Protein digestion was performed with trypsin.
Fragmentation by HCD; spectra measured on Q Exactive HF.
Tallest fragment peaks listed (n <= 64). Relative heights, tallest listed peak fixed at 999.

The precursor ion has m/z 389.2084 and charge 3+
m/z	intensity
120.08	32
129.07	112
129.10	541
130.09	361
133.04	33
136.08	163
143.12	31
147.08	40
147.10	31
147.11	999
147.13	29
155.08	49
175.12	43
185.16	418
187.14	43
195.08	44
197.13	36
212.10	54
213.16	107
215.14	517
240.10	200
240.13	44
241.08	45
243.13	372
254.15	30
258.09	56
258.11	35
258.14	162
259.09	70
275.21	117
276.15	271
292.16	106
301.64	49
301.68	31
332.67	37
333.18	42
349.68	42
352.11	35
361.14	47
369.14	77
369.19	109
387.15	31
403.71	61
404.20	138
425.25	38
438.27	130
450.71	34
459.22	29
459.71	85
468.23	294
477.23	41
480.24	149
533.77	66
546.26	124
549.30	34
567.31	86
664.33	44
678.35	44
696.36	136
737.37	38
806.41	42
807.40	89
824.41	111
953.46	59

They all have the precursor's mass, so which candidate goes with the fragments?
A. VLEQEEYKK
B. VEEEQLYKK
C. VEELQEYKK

Answer: A (VLEQEEYKK).

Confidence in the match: 0.99
Marked peaks: {"129.10": "y1-18", "130.09": "y1-17", "136.08": "imm. Y", "147.11": "y1", "185.16": "a2", "213.16": "b2", "215.14": "int LE-28", "241.08": "int EE-18", "243.13": "int LE", "259.09": "int EE", "275.21": "y2", "292.16": "int YK", "369.14": "int EQE-18", "387.15": "int EQE", "403.71": "y6-18(2+)", "404.20": "y6-17(2+)", "438.27": "y3", "468.23": "y7-18(2+)", "477.23": "y7(2+)", "533.77": "y8(2+)", "549.30": "y4-18", "567.31": "y4", "678.35": "y5-18", "696.36": "y5", "806.41": "y6-18", "807.40": "y6-17", "824.41": "y6", "953.46": "y7"}